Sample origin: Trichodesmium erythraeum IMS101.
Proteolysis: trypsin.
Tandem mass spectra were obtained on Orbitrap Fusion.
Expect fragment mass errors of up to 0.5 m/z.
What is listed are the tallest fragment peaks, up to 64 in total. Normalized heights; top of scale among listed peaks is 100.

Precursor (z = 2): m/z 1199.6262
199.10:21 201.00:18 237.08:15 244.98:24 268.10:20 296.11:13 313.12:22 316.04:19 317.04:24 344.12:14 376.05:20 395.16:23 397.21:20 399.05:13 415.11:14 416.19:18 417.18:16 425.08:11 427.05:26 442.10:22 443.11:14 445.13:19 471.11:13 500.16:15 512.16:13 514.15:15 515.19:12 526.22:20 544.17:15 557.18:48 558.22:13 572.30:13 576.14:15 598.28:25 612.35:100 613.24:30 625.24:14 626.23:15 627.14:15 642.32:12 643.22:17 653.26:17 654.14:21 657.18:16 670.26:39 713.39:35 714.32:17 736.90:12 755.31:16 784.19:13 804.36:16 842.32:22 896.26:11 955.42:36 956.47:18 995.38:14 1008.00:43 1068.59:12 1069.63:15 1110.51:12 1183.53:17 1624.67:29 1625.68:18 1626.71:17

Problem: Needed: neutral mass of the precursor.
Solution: Evaluating 2 × (m/z − 1.00728) gives 2397.238 Da.

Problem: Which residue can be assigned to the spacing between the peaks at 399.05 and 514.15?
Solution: They sit 115.10 apart, and that matches aspartate (D) (residue mass 115.03).

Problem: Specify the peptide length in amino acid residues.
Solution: It contains 22 residues.

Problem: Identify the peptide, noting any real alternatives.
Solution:
1. VVSLDEMPNTEDILETPVVVAK | very high, 99%

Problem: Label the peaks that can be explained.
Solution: 612.35 y6, 955.42 y9, 713.39 y7, 613.24 y6 isotope, 1624.67 y15, 317.04 y3, 842.32 y8, 199.10 b2, 268.10 b3-H2O, 1625.68 y15 isotope, 956.47 y9 isotope, 201.00 y2-NH3, 416.19 y4, 1183.53 y11, 643.22 b6, 714.32 y7 isotope, 514.15 b5, 625.24 b6-H2O, 399.05 b4, 1068.59 y10

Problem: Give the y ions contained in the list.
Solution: y3, y4, y6, y7, y8, y9, y10, y11 and y15.